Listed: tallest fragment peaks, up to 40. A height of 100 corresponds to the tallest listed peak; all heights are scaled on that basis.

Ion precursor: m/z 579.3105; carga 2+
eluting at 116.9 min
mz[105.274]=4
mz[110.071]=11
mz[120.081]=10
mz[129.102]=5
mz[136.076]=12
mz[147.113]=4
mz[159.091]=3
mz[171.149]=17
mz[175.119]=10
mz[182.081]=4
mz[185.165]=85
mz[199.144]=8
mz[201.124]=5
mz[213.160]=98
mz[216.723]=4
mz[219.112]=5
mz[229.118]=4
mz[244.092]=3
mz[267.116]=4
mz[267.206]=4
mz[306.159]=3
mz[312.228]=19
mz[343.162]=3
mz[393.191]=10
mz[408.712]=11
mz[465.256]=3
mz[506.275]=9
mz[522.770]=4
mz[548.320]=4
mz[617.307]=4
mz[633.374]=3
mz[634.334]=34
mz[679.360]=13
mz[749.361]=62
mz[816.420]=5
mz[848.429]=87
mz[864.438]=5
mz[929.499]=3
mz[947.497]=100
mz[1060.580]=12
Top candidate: IDLHMIRPY (90%)
Formula: C53H84N14O13S | Precursor error: +0.1 ppm | Matched intensity: 11% | Cleavages seen: 6 of 8 | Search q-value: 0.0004 | From protein: Caytaxin (ATCAY, Q86WG3) | Measured neutral mass: 1156.606 Da | Stretches of unproven order: I6-P8
Explained peaks: 110.071 -> immonium H | 136.076 -> immonium Y | 182.081 -> y1 | 201.124 -> a2 | 229.118 -> b2 | 408.712 -> y6^2 | 465.256 -> y7^2 | 522.770 -> y8^2 | 548.320 -> y4 | 679.360 -> y5 | 816.420 -> y6 | 929.499 -> y7

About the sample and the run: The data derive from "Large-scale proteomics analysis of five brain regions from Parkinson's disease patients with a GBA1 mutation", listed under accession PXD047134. Organism: Homo sapiens. Recorded for this sample: material: brain tissue; clinical group: idiopathic Parkinson's disease. The proteins underwent trypsin digestion. Instrument: Q Exactive HF (fragmentation by HCD).